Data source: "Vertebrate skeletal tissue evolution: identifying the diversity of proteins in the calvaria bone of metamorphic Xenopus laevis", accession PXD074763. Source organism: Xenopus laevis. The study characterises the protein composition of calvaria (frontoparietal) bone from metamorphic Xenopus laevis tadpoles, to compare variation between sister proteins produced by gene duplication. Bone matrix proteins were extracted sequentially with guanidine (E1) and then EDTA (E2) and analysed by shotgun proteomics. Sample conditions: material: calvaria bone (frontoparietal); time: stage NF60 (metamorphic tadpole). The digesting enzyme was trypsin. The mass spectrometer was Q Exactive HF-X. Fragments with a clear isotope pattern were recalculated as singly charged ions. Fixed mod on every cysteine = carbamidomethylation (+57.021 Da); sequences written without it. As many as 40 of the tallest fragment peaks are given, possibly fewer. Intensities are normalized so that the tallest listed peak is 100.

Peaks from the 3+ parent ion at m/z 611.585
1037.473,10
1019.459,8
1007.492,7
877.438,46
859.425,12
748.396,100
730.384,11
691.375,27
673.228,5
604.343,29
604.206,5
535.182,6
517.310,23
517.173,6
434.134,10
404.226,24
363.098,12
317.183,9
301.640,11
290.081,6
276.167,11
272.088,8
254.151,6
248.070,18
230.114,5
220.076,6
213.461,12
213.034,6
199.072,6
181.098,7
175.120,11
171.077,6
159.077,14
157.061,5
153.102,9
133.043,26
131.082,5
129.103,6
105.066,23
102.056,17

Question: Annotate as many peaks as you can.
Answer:
102.056  imm. E
133.043  imm. C(cam)
175.120  y1
220.076  a2
230.114  internal-QT
248.070  b2
276.167  y2
290.081  internal-CE
363.098  b3
404.226  y3
434.134  b4
517.173  b5-18
517.310  y4
535.182  b5
604.206  b6-18
604.343  y5
691.375  y6
730.384  y7-18
748.396  y7
859.425  y8-18
877.438  y8
1019.459  y9-18
1037.473  y9

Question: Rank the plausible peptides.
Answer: SCDATSSSCEGSSIQTR
Confidence: 99%

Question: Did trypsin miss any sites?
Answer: No missed sites.

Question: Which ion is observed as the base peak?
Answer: m/z 748.396 is identified as y7, representing the last 7 residues (GSSIQTR), charge 1+.

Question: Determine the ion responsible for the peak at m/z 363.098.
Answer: Peak m/z 363.098 -> b3: the first 3 residues (SCD), charge 1+.

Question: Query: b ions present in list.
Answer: b2, b3, b4 and b5.